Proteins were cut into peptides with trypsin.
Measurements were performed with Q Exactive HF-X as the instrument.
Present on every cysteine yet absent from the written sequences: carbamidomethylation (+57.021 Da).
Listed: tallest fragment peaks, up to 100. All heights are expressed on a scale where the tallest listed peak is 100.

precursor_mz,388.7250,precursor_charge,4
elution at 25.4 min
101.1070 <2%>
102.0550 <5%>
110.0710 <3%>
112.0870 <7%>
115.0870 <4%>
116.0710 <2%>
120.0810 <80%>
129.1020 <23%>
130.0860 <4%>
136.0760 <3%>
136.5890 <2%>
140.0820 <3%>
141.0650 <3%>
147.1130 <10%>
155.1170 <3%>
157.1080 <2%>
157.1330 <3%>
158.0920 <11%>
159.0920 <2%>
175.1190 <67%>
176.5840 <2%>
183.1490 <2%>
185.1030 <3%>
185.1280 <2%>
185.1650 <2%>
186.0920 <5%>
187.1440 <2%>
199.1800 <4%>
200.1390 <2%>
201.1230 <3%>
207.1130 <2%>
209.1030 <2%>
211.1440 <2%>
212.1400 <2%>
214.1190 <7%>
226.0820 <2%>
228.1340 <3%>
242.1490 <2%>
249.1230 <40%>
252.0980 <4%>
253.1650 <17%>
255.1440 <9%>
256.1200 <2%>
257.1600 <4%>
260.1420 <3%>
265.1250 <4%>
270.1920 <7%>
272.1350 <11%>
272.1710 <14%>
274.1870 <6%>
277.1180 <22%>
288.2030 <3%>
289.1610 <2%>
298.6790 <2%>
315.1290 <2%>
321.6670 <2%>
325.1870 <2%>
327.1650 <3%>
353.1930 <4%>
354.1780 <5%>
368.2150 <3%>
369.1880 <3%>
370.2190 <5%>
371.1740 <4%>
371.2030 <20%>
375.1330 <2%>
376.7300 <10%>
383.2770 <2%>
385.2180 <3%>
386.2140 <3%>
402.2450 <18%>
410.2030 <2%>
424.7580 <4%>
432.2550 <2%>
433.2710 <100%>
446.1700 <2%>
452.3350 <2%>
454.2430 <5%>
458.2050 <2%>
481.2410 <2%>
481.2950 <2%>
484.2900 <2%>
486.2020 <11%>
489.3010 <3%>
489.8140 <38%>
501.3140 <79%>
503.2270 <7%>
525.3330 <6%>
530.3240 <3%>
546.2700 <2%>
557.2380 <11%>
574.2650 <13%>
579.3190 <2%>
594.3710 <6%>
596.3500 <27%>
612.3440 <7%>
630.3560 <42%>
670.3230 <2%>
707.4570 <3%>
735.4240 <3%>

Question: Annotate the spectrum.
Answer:
a1+ 101.1070
E immonium 102.0550
R-NH3 immonium 112.0870
y2++ 136.5890
y1-H2O+ 157.1080
y1-NH3+ 158.0920
y1+ 175.1190
b3-H2O++ 186.0920
y2-NH3+ 255.1440
b2+ 260.1420
y2+ 272.1710
y5++ 298.6790
int(ENA) 315.1290
int(PIN) 325.1870
y6-NH3++ 368.2150
y3-NH3+ 369.1880
b3-H2O+ 371.1740
int(MEN) 375.1330
y6++ 376.7300
int(LIR) 383.2770
y3+ 386.2140
y7-NH3++ 424.7580
y7++ 433.2710
int(MENA) 446.1700
y8-NH3++ 481.2950
b4-NH3+ 486.2020
y8++ 489.8140
b4+ 503.2270
y9++ 525.3330
a5+ 546.2700
b5-NH3+ 557.2380
b5+ 574.2650
y5-NH3+ 579.3190
y5+ 596.3500
b6-NH3+ 670.3230
y6-NH3+ 735.4240

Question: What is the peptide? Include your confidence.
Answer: KMENALIRPINPR
Estimated confidence: 99%